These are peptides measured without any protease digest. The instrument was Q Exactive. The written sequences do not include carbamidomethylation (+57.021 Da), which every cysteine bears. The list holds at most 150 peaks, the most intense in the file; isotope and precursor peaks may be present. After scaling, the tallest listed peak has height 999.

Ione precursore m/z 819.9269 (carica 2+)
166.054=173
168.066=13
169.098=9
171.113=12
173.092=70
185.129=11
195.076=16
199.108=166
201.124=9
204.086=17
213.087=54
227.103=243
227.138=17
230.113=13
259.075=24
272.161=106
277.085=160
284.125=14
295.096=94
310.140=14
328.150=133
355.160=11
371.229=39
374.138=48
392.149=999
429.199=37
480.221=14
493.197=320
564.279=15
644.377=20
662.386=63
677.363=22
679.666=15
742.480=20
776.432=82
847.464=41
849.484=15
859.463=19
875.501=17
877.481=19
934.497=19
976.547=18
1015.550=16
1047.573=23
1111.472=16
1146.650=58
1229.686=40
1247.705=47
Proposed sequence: SAIVKYNASLVTPEM(ox)
Match probability: 99%
Other possibilities: none in contention
Modified residues: oxidation on M15 | Calculated mass: 1637.8335 Da | Mass error: +3.5 ppm | Share of listed intensity explained: 86% | Bonds covered: 11 of 14 | Protein: Copper-transporting ATPase 1 (Atp7a, Q64430) | Position in protein: 316-330 | Taxon: Mus musculus | Neutral mass: 1637.839 Da
Peak identities:
166.05  y1
171.11  internal TP-CO
185.13  internal AI
199.11  internal TP
201.12  internal SL
227.10  internal PE
272.16  b3
277.09  y2-H2O
295.10  y2
328.15  y3-CH4SO
371.23  b4
374.14  y3-H2O
392.15  y3
429.20  y4-CH4SO
493.20  y4
644.38  b6-H2O
662.39  b6
776.43  b7
847.46  b8
934.50  b9
1047.57  b10
1146.65  b11
1229.69  b12-H2O
1247.71  b12